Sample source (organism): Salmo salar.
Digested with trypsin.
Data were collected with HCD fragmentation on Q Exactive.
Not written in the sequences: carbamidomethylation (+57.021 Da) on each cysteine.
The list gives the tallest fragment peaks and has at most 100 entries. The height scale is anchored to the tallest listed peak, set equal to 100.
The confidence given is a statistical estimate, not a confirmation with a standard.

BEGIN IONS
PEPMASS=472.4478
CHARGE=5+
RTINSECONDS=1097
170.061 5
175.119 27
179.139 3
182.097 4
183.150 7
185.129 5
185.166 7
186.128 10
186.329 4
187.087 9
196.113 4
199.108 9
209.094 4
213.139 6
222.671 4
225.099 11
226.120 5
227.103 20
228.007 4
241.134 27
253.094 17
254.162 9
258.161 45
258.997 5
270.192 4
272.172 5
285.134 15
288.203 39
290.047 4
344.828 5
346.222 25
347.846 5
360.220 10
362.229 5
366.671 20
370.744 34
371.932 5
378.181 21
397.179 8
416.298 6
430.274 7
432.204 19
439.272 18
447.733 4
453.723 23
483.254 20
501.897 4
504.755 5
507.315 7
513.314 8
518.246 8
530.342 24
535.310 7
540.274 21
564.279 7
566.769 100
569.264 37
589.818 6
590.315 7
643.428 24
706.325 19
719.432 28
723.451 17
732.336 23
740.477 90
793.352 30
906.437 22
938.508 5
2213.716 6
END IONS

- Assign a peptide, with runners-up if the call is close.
  ALLRQHMDNTGEDHPLNKLR 0.99

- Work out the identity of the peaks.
  * 175.119 = y1+
* 185.129 = b2+
* 225.099 = internal DH-CO
* 253.094 = internal DH
* 270.192 = y2-H2O+
* 288.203 = y2+
* 360.220 = b6++
* 362.229 = y6-NH3++
* 370.744 = y6++
* 416.298 = y3+
* 439.272 = y7++
* 483.254 = b8++
* 513.314 = y4-NH3+
* 530.342 = y4+
* 535.310 = internal LRQH
* 540.274 = b9++
* 589.818 = y10++
* 590.315 = y10++ 13C
* 643.428 = y5+
* 719.432 = b6+
* 723.451 = y6-NH3+
* 732.336 = b13-H2O++
* 740.477 = y6+
* 906.437 = b16-NH3++
Likely also present: WVPEISHHCPR (3+), giving y2+ 272.172, y3+ 432.204, y4+ 569.264, y5+ 706.325, y6+ 793.352